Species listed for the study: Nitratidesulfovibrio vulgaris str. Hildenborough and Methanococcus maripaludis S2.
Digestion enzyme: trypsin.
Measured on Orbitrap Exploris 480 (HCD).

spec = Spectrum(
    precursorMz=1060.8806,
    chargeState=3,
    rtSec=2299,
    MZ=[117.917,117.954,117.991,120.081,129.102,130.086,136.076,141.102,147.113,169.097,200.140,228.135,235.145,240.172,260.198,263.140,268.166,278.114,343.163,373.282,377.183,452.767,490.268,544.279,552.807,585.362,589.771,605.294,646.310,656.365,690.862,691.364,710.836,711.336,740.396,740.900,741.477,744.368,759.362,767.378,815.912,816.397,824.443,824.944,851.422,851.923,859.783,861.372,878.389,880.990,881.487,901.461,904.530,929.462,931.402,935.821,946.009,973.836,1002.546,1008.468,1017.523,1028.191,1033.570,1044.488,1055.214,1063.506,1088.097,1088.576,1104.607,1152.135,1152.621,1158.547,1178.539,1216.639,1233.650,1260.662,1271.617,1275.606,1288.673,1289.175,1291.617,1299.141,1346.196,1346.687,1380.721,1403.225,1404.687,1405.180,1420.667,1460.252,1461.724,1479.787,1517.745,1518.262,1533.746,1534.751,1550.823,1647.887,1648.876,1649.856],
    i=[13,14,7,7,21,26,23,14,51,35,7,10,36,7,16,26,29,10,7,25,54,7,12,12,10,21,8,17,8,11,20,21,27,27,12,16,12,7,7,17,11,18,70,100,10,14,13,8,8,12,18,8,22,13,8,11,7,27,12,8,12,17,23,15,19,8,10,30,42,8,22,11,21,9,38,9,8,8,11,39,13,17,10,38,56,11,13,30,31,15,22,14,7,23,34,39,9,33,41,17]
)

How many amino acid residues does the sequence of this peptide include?
Peptide length = 28 residues.

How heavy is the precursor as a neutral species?
3179.620 Da = 3 × (m/z − 1.00728).

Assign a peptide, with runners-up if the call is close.
VYNLDGSEKGDIELPAVFEAEYRPDLIK - 0.99

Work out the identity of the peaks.
F immonium (120.08) | y1-H2O (129.10) | y1-NH3 (130.09) | Y immonium (136.08) | int. PA-CO (141.10) | y1 (147.11) | int. PA (169.10) | int. NL-CO (200.14) | int. NL (228.14) | a2 (235.15) | y2 (260.20) | b2 (263.14) | int. PAV (268.17) | int. YN (278.11) | int. NLD (343.16) | y3 (373.28) | b3 (377.18) | y7^2+ (452.77) | b4 (490.27) | int. PAVFE (544.28) | y9^2+ (552.81) | y5 (585.36) | b11^2+ (589.77) | b5 (605.29) | b12^2+ (646.31) | y11^2+ (690.86) | y11^2+ M+1 (691.36) | b13^2+ (710.84) | b13^2+ M+1 (711.34) | y12^2+ (740.40) | y12^2+ M+1 (740.90) | b14^2+ (767.38) | y14^2+ (824.44) | y14^2+ M+1 (824.94) | b16^2+ (851.42) | b16^2+ M+1 (851.92) | b8-NH3 (861.37) | b8 (878.39) | y15^2+ (880.99) | y15^2+ M+1 (881.49) | y7 (904.53) | y8 (1033.57) | b10 (1063.51) | y9 (1104.61) | b11 (1178.54) | y21^2+ (1216.64) | y10 (1233.65) | y23^2+ (1288.67) | b12 (1291.62) | y24^2+ (1346.20) | y11 (1380.72) | b25^2+ (1404.69) | b25^2+ M+1 (1405.18) | b13 (1420.67) | y12 (1479.79) | b27^2+ (1517.75) | b14 (1533.75) | b14 M+1 (1534.75) | y13 (1550.82) | y14 (1647.89)

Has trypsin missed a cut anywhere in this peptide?
1, on the C-terminal side of K9.

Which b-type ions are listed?
b2, b3, b4, b5, b8, b10, b11, b12, b13, b14, b16, b25 and b27.